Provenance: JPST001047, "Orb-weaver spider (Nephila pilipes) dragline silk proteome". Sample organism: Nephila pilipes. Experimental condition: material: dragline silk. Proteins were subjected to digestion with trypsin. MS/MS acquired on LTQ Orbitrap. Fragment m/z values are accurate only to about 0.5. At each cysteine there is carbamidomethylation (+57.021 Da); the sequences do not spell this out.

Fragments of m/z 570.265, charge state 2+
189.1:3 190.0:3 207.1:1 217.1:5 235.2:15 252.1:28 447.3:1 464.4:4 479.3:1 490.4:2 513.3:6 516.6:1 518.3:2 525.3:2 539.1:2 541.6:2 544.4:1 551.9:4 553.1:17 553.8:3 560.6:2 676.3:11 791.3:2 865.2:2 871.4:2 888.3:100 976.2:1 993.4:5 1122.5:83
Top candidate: NHPDWSQQK
How sure: confident
Modified residues: none | Calculated mass: 1138.5156 Da | Cleavages seen: 6 of 8 | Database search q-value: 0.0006 | Taxon: Nephila pilipes
Ion assignments: 235.2 = b2-NH3+, 252.1 = b2+, 464.4 = b4+, 490.4 = y4+, 513.3 = y8++, 676.3 = y5+, 865.2 = b7+, 888.3 = y7+, 993.4 = b8+